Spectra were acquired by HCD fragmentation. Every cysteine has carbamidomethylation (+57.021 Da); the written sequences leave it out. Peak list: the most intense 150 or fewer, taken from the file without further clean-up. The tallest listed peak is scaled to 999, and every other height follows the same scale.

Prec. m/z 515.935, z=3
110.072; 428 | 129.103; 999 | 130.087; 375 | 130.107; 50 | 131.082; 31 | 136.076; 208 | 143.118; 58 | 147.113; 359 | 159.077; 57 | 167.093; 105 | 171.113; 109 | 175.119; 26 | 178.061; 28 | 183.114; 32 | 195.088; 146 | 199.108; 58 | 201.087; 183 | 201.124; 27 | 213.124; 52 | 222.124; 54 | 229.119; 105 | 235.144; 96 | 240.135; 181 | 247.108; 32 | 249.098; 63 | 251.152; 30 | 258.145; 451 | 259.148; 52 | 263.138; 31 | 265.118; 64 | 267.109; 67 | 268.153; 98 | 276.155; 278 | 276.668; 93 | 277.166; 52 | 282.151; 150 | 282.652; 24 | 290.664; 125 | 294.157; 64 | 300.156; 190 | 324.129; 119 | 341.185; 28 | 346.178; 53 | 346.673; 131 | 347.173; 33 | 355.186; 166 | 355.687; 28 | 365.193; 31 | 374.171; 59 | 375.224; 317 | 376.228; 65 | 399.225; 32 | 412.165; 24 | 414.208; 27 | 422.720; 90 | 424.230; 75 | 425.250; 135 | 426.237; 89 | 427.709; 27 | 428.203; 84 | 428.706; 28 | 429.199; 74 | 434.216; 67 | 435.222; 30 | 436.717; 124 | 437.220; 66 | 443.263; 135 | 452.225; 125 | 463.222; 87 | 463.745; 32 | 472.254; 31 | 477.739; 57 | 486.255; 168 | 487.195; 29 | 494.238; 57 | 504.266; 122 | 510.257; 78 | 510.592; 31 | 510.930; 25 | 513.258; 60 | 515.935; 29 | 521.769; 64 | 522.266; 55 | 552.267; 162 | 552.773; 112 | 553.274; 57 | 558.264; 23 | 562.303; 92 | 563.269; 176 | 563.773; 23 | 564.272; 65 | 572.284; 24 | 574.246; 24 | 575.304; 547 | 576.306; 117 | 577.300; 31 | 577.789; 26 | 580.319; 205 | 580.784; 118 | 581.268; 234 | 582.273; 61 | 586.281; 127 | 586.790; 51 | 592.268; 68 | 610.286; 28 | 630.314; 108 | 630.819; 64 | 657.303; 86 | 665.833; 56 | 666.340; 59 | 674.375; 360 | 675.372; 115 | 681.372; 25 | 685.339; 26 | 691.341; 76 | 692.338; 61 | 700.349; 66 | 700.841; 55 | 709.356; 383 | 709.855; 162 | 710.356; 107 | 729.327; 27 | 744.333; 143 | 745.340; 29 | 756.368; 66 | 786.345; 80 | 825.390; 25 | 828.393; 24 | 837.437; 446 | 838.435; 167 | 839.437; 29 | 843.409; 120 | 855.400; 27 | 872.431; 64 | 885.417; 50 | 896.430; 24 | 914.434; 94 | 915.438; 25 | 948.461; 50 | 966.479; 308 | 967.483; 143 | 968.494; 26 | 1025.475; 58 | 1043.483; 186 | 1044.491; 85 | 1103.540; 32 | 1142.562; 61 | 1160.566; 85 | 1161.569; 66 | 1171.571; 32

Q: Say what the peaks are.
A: y(1)-H2O at 129.103; y(5) at 575.304; y(2)-H2O at 258.145; y(7) at 837.437; immonium H at 110.072; b(7) at 709.356; y(1)-NH3 at 130.087; y(6) at 674.375; y(1) at 147.113; y(3) at 375.224; y(8) at 966.479; y(2) at 276.155; immonium Y at 136.076; b(6) at 580.319; int. VAE at 300.156; int. AE at 201.087; b(9)^2+ at 486.255; y(7) isotope at 838.435; b(7)^2+ at 355.186; y(9)^2+ at 552.267; b(6)-NH3^2+ at 282.151; int. GH at 195.088; y(8) isotope at 967.483; b(5)-H2O at 425.250; b(5) at 443.263; b(7)-NH3^2+ at 346.673; b(6)^2+ at 290.664; b(8)^2+ at 436.717; y(4) at 504.266; int. GHE at 324.129; y(10)^2+ at 580.784; y(5) isotope at 576.306; y(9)^2+ isotope at 552.773; int. AV at 171.113; y(11)^2+ at 630.314; b(7) isotope at 710.356; int. EV at 229.119; int. GH-CO at 167.093; int. YV-CO at 235.144; b(6)-H2O at 562.303; b(5)-NH3 at 426.237; int. EYVA at 463.222; y(10) at 1160.566; b(8)-NH3^2+ at 428.203; p-NH3^3+ at 510.257; int. AEVE at 429.199; int. HE at 267.109; b(8)^2+ isotope at 437.220; b(13)^2+ at 700.349; y(10) isotope at 1161.569; y(3) isotope at 376.228; b(8) at 872.431; int. VGH at 294.157; b(10)^2+ at 521.769; y(11)^2+ isotope at 630.819; int. HE-H2O at 249.098; y(10)-H2O at 1142.562; b(10)-NH3^2+ at 513.258; y(12)^2+ isotope at 666.340; int. AV-CO at 143.118; b(2)-NH3 at 199.108; y(9)^2+ 2nd isotope at 553.274; b(9)-NH3^2+ at 477.739; int. SA at 159.077; y(12)^2+ at 665.833; y(13)-NH3^2+ at 700.841; b(7)-H2O^2+ at 346.178; y(2)-H2O isotope at 259.148; y(1)-H2O isotope at 130.107; y(8)-H2O at 948.461; b(7)-NH3^2+ isotope at 347.173; int. VAEV at 399.225; y(9) at 1103.540; b(11) at 1171.571; int. YV at 263.138; int. SA-CO at 131.082; p-NH3^3+ isotope at 510.592; int. AVGH at 365.193; p^3+ at 515.935; int. GHEY at 487.195; y(7) 2nd isotope at 839.437; b(8)-NH3^2+ isotope at 428.706; b(7)^2+ isotope at 355.687; b(8)-H2O^2+ at 427.709; b(8)-NH3 at 855.400; int. EV-CO at 201.124; y(8) 2nd isotope at 968.494; a(7) at 681.372; p-NH3^3+ 2nd isotope at 510.930; b(6)-NH3^2+ isotope at 282.652

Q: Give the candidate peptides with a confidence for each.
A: KSAVGHEYVAEVEK (high)

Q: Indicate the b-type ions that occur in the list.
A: b5, b6, b7, b8, b9, b10, b11 and b13.